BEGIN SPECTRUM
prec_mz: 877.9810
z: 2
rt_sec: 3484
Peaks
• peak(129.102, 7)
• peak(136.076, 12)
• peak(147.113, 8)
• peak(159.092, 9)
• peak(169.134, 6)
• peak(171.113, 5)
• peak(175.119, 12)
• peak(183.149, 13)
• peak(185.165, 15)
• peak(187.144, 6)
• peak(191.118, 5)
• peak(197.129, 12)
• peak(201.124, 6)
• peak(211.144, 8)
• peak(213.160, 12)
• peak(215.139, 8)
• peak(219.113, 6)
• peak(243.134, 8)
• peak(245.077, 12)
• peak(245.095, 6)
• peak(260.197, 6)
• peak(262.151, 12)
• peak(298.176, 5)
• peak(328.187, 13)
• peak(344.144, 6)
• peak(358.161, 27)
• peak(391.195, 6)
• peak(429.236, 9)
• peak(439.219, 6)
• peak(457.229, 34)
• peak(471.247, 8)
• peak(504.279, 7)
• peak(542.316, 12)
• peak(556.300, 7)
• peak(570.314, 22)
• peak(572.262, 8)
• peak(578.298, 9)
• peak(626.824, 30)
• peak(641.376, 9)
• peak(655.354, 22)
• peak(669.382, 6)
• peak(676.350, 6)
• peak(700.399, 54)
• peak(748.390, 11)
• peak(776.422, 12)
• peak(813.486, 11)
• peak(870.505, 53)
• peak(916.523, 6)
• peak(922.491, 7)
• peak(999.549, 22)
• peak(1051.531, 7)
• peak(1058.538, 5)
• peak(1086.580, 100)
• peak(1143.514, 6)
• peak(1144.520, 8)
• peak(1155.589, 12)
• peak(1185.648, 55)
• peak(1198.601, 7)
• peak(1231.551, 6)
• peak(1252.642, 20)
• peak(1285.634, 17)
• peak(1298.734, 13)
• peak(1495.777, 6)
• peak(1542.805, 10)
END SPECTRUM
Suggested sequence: LVDELVSEGLPVLESR
Probability: 0.99
Precursor mass error: +0.7 ppm; Explained intensity: 66%; Observed mass: 1753.947 Da
Peaks accounted for: PV-CO internal at 169.13, GL internal at 171.11, y1 at 175.12, LP-CO internal at 183.15, a2 at 185.17, PV internal at 197.13, LP internal at 211.14, b2 at 213.16, EL-CO internal at 215.14, EL internal at 243.13, DE internal at 245.08, y2 at 262.15, b3 at 328.19, VDE internal at 344.14, DEL internal at 358.16, y3 at 391.20, a4 at 429.24, b4-H2O at 439.22, b4 at 457.23, y4 at 504.28, a5 at 542.32, b5 at 570.31, b6 at 669.38, y6 at 700.40, y7 at 813.49, y8 at 870.51, y9 at 999.55, y10 at 1086.58, y11 at 1185.65, y12 at 1298.73, y14 at 1542.81

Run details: Sample origin: Cupriavidus necator H16. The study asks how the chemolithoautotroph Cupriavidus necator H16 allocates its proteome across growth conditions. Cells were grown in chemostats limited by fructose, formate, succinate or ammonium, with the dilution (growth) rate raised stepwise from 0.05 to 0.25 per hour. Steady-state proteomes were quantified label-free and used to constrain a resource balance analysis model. Conditions of this sample: strain: H16 (DSM 428); genome: GCA_000009285.2; material: whole cells; setting: chemostat steady state; medium: minimal medium, ammonium limitation (fructose carbon source); dilution rate: 0.25 per hour. Protease for the digest: trypsin. Note that the data were acquired on Q Exactive HF with HCD fragmentation.